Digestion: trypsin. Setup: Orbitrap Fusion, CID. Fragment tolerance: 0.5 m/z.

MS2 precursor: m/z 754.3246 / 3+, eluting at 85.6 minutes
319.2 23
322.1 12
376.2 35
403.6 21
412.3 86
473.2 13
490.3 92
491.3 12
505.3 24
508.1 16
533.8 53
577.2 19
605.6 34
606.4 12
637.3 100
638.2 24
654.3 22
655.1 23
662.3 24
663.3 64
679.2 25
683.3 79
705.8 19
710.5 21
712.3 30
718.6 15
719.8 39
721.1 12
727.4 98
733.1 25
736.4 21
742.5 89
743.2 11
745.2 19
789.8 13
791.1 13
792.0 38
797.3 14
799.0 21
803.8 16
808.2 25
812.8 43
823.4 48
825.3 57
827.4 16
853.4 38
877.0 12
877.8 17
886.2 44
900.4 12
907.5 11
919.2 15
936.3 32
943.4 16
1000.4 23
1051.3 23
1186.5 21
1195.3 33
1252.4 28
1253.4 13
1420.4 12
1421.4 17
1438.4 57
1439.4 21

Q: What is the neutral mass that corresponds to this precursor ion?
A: From (m/z − 1.00728) × 3 we get 2259.952 Da.

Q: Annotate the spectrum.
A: 376.2 [y(1)], 490.3 [y(2)], 637.3 [y(3)], 319.2 [y(3) 2+], 823.4 [y(4)], 412.3 [y(4) 2+], 505.3 [y(5) 2+], 533.8 [y(6) 2+], 577.2 [y(7) 2+], 605.6 [y(8) 2+], 663.3 [y(9) 2+], 727.4 [y(10) 2+], 792.0 [y(11) 2+], 827.4 [y(12) 2+], 907.5 [y(13) 2+], 679.2 [b(6)], 808.2 [b(7)], 936.3 [b(8)], 1051.3 [b(9)], 1195.3 [b(11)], 1252.4 [b(12)], 1438.4 [b(13)], 719.8 [b(13) 2+], 812.8 [b(14) 2+], 886.2 [b(15) 2+], 943.4 [b(16) 2+], 654.3 [y(9)-H2O 2+], 662.3 [b(6)-NH3], 1421.4 [b(13)-NH3], 803.8 [b(14)-H2O 2+], 491.3 [y(2) isotope], 638.2 [y(3) isotope], 1253.4 [b(12) isotope], 1439.4 [b(13) isotope]

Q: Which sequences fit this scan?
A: FEGNC(cam)AEQDGSGWWM(ox)NK(tmt)
Chance of being right: 99%

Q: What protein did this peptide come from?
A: Fibrinogen gamma chain (FGG, P02679), residues 348 to 364.